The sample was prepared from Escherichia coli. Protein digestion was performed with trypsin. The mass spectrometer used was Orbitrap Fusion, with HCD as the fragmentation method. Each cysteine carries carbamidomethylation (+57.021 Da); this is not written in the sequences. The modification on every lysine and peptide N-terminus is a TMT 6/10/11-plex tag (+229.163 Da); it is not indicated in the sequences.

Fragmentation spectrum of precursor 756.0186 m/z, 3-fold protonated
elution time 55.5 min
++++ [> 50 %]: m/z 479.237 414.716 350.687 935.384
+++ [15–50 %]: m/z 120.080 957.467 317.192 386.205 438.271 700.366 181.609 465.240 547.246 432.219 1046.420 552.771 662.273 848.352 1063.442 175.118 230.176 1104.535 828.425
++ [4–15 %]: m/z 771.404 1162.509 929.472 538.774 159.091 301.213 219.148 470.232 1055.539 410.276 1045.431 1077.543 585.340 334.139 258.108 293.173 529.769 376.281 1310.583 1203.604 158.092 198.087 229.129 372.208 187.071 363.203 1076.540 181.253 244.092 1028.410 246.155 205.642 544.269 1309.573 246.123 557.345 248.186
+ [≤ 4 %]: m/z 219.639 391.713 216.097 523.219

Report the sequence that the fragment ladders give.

Precursor record: m/z 756.0186 | charge 3+ | neutral mass 2265.034 Da.

In the y series, reading runs from the C-terminus and begins at water plus a proton (19.018):
y1 175.118: +156.100 = R
y2 246.155: +71.037 = A
y3 317.192: +71.037 = A
y4 432.219: +115.027 = D
y5 547.246: +115.027 = D
y6 662.273: +115.027 = D
y7 848.352: +186.079 = W
y8 935.384: +87.032 = S
y9 1063.442: +128.058 = Q
y10 1162.509: +99.067 = V
y11 1309.573: +147.064 = F
Gap between the last y ion and the whole peptide (MH+): 956.47 = a stretch of undetermined residues

In the b series, reading runs from the N-terminus and begins at a proton (1.007):
b1 301.213: +300.206 = A with the terminal +229.16
b2 438.271: +137.058 = H
b3 585.340: +147.069 = F
b4 700.366: +115.026 = D
b5 771.404: +71.038 = A
b6 828.425: +57.021 = G
b7 957.467: +129.042 = E
b8 1104.535: +147.068 = F
b9 1203.604: +99.069 = V

Matched to AHFDAGEFVQSWDDDAAR, 2265.029 Da calc.

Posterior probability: 0.99
Ion assignments:
b(7)^2 479.24
b(6)^2 414.72
b(4)^2 350.69
y(8) 935.38
Imm-F 120.08
b(7) 957.47
y(3) 317.19
b(5)^2 386.21
b(2) 438.27
b(4) 700.37
y(5) 547.25
y(4) 432.22
y(9)-NH3 1046.42
b(8)^2 552.77
y(6) 662.27
y(7) 848.35
y(9) 1063.44
y(1) 175.12
b(8) 1104.54
b(6) 828.43
b(5) 771.40
y(10) 1162.51
a(7) 929.47
Imm-W 159.09
b(1) 301.21
b(7)-H2O^2 470.23
a(2) 410.28
y(9)-H2O 1045.43
b(3) 585.34
int FDA 334.14
int AGE 258.11
b(3)^2 293.17
y(11) isotope 1310.58
b(9) 1203.60
y(1)-NH3 158.09
int QS-H2O 198.09
y(2)-NH3 229.13
int DA 187.07
a(8) 1076.54
int DAG 244.09
y(2) 246.16
y(11) 1309.57
a(3) 557.35
b(2)^2 219.64
int QS 216.10
y(9)-H2O^2 523.22